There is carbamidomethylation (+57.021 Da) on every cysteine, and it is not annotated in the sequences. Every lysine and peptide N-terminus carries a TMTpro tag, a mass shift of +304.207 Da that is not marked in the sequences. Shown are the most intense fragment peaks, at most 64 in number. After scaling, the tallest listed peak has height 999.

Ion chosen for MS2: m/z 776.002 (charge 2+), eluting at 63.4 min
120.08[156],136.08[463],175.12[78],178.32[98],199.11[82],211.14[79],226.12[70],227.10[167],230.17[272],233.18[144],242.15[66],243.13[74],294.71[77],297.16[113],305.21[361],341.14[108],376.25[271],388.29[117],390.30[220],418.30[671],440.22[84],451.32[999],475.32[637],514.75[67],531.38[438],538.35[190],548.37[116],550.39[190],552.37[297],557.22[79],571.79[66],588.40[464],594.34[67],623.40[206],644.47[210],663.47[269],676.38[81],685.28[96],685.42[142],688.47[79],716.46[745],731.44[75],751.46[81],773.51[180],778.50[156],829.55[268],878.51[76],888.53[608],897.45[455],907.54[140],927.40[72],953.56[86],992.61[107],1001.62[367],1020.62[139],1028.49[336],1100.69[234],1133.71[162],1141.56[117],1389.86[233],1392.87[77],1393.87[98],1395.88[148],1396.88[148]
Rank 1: LLLEDLVK (confidence 99%)
Modified residues: only the fixed ones | Elemental formula: C60[13C]14H129N11[15N]4O19 | Calculated monoisotopic mass: 1549.9940 Da | Backbone bonds with an ion: 7 of 7 | Protein match: Acetyl-CoA carboxylase 1 (ACACA, Q13085) | Protein's organism: Homo sapiens | Order not fixed by the main ion series: none
Peak annotations:
- y1, 451.32
- y2, 550.39
- y3, 663.47
- y4, 778.50
- y5, 907.54
- y6, 1020.62
- y7, 1133.71
- b1, 418.30
- b2, 531.38
- b3, 644.47
- b4, 773.51
- b5, 888.53
- b6, 1001.62
- b7, 1100.69
- a1, 390.30
- cleaved tag, 305.21

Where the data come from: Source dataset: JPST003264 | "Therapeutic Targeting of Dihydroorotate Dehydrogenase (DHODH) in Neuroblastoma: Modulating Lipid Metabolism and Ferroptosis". The sample was obtained from Homo sapiens. Experimental condition: strain: SK-N-BE(2)C; material: cells; medium: DMEM with 10% fetal bovine serum; mixed conditions: Regorafenib vs DMSO vehicle, DHODH shRNA knockdown vs LacZ control; fraction: fraction 7. Peptides were produced with trypsin as the protease. Acquisition: HCD on Orbitrap Fusion Lumos.